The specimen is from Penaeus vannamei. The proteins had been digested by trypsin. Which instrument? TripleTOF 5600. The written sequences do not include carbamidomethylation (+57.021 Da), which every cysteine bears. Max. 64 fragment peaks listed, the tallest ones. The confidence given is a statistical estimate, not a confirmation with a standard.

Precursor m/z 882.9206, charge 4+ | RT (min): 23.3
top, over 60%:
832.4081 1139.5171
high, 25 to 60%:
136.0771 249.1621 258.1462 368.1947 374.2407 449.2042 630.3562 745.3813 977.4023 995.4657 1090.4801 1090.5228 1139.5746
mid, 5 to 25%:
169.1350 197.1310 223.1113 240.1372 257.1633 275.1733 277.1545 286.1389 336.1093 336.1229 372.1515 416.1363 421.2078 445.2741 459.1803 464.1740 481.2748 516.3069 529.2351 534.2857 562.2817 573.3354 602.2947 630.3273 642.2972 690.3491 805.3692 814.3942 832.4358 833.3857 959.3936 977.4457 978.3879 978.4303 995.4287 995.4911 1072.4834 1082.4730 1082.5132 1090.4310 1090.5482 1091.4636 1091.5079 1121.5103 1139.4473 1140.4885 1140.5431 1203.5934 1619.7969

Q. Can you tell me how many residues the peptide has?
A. 35 residues long.

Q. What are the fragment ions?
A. 1139.52 -> y12, 832.41 -> y9, 630.36 -> y7, 977.40 -> b9, 136.08 -> imm Y, 249.16 -> a2, 745.38 -> y8, 368.19 -> internal-PVGN, 1090.52 -> b10, 258.15 -> y2-NH3, 374.24 -> y3, 449.20 -> b4, 445.27 -> y4, 275.17 -> y2, 1091.51 -> b10 13C, 978.43 -> y10-NH3, 977.45 -> y10-H2O, 481.27 -> internal-PVGNL, 995.49 -> y10, 1082.51 -> y11, 257.16 -> y2-H2O, 277.15 -> b2, 1619.80 -> y17, 1072.48 -> b10-H2O, 336.12 -> internal-YGD, 959.39 -> b9-H2O, 1203.59 -> b11, 534.29 -> a5, 169.14 -> internal-PV-CO, 690.35 -> b6, 464.17 -> internal-NSFD, 573.34 -> y6, 1121.51 -> y12-H2O, 562.28 -> b5, 814.39 -> y9-H2O, 416.14 -> internal-QDGD, 197.13 -> internal-PV, 421.21 -> a4, 516.31 -> y5, 286.14 -> internal-GDI, 805.37 -> b7

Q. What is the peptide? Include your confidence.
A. IYGDIQDGDLLATANSFDPVGNLGSYSDGGAAVQK
Confidence in the match: firm

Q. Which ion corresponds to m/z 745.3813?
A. Peak at m/z 745.3813, assigned y8: the last 8 residues (DGGAAVQK), charge 1+.